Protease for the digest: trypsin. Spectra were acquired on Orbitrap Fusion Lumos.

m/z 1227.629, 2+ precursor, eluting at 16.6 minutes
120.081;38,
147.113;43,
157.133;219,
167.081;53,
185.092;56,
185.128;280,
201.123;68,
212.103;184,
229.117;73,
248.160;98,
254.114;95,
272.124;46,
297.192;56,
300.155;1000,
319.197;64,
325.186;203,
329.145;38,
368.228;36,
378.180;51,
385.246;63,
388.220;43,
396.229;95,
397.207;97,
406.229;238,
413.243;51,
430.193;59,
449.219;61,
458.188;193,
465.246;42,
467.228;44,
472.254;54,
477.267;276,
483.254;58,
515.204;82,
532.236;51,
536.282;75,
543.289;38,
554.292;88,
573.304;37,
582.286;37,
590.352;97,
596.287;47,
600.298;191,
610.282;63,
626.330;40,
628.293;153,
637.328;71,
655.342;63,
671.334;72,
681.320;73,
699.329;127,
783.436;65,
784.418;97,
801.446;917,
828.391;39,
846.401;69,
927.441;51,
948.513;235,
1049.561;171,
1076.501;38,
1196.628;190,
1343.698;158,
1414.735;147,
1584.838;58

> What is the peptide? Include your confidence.
* ALDLPSSGEGLAFFTFPNIASATK | almost certain

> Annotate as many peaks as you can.
120.081 = imm(F), 147.113 = y(1)+, 157.133 = a(2)+, 167.081 = internal PS-H2O, 185.092 = internal PS, 185.128 = b(2)+, 201.123 = internal LD-CO, 212.103 = internal PN, 229.117 = internal LD, 248.160 = y(2)+, 254.114 = internal PSS-H2O, 272.124 = internal PSS, 300.155 = b(3)+, 319.197 = y(3)+, 325.186 = internal PNI, 329.145 = internal PSSG, 385.246 = a(4)+, 388.220 = y(4)-H2O+, 406.229 = y(4)+, 413.243 = b(4)+, 458.188 = internal PSSGE, 467.228 = internal AFFT, 472.254 = internal FPNI, 477.267 = y(5)+, 483.254 = internal PNIAS, 554.292 = internal PNIASA, 590.352 = y(6)+, 783.436 = y(8)-H2O+, 784.418 = y(8)-NH3+, 801.446 = y(8)+, 927.441 = b(10)+, 948.513 = y(9)+, 1049.561 = y(10)+, 1196.628 = y(11)+, 1343.698 = y(12)+, 1414.735 = y(13)+, 1584.838 = y(15)+

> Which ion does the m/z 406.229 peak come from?
Peak at m/z 406.229, assigned y(4)+: the last 4 residues (SATK), charge 1+.

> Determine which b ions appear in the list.
b2, b3, b4 and b10.

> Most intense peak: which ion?
It is b(3)+ at m/z 300.155: the first 3 residues (ALD), charge 1+.

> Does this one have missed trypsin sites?
Zero.